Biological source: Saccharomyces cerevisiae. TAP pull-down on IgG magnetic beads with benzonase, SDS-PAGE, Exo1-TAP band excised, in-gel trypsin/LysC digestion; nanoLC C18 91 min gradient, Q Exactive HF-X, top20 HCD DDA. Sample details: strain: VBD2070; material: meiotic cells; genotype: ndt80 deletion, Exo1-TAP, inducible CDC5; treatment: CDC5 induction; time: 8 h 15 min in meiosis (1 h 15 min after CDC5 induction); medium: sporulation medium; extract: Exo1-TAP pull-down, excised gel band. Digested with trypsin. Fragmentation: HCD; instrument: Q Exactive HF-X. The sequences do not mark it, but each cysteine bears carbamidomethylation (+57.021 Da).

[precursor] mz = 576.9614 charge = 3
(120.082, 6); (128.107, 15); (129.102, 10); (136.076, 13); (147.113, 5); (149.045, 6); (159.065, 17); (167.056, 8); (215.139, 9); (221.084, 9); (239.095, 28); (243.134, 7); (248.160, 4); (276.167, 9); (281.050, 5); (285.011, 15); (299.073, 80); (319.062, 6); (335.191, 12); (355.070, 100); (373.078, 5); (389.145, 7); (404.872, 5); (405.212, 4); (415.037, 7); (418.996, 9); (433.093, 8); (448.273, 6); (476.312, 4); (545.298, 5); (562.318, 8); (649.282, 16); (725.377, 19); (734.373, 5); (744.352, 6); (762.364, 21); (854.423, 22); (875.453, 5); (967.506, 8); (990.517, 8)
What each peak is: 120.082 = immonium F, 129.102 = y1-H2O, 136.076 = immonium Y, 147.113 = y1, 248.160 = y2, 276.167 = b2, 335.191 = y3, 405.212 = b3, 448.273 = y4, 562.318 = y5, 649.282 = b5, 725.377 = y6, 734.373 = a6, 744.352 = b6-H2O, 762.364 = b6, 854.423 = y7, 875.453 = b7, 967.506 = y8
Putative IDs:
1) KFEDEILEYNLSTK | very strong, 99%
Formula: C78H121N17O27 | Monoisotopic mass: 1727.8618 Da | Error: +0.3 ppm | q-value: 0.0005 | Taxon: Saccharomyces cerevisiae | Neutral mass: 1727.862 Da